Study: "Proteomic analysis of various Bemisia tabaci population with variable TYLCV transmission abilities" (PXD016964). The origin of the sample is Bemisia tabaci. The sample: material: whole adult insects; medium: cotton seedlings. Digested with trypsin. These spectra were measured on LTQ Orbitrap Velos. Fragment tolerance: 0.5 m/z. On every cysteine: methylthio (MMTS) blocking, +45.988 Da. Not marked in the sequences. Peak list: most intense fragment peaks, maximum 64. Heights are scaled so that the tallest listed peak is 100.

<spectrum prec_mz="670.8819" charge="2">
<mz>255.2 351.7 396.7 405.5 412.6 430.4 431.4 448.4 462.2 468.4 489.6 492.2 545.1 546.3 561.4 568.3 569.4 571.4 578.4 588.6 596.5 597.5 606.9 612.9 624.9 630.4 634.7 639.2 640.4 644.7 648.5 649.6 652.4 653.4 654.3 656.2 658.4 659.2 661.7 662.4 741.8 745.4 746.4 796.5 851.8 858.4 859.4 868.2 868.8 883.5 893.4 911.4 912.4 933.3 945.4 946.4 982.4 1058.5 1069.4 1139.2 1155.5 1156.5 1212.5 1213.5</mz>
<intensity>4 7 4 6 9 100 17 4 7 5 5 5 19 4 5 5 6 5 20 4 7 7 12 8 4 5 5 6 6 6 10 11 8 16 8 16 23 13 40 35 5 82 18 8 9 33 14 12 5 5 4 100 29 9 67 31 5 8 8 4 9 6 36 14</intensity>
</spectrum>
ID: KGPISISIDASPR
Confidence: near certain
Molecular formula: C58H101N17O19; Theoretical neutral mass: 1339.7460 Da; Precursor mass error: +2.4 ppm; Matched intensity: 61%; Bonds covered: 11 of 12; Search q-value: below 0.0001; Taxon: Bemisia tabaci; Observed mass: 1339.749 Da
Peak labels:
y5: 545.1
y6: 658.4
y7: 745.4
y8: 858.4
y9: 945.4
y10: 1058.5
y11: 1155.5
y12: 1212.5
y12 2+: 606.9
b6: 596.5
b8: 796.5
b9: 911.4
b10: 982.4
b11: 1069.4
y6-H2O: 640.4
b9-H2O: 893.4
a6: 568.3
a9: 883.5
y11 2+ or b6-H2O: 578.4
p-H2O 2+: 661.7
y7 isotope: 746.4
y8 isotope: 859.4
b9 isotope: 912.4
y9 isotope: 946.4
y11 isotope: 1156.5
y12 isotope: 1213.5